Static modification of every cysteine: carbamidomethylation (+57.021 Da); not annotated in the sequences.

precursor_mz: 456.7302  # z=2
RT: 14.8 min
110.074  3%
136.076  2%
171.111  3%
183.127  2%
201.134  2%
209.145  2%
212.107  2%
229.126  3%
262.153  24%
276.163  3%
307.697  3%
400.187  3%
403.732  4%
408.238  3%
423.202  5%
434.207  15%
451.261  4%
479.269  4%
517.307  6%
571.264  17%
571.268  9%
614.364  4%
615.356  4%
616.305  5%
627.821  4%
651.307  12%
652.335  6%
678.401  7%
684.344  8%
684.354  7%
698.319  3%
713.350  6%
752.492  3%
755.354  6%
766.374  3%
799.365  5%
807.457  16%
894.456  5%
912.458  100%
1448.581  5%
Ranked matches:
1. LDLHGDSR, 99%
Modifications: none; Calculated mass: 911.4461 Da; Share of listed intensity explained: 60%; Cleavages seen: 5 of 7; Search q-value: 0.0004; Neutral mass: 911.446 Da
Ion assignments: imm(H) (110.074), y2 (262.153), y7(2+) (400.187), DLHG internal (423.202), y4 (434.207), b4 (479.269), y5 (571.264), b6 (651.307), y6 (684.344), y7 (799.365), p (912.458)

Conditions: Cleaved with trypsin.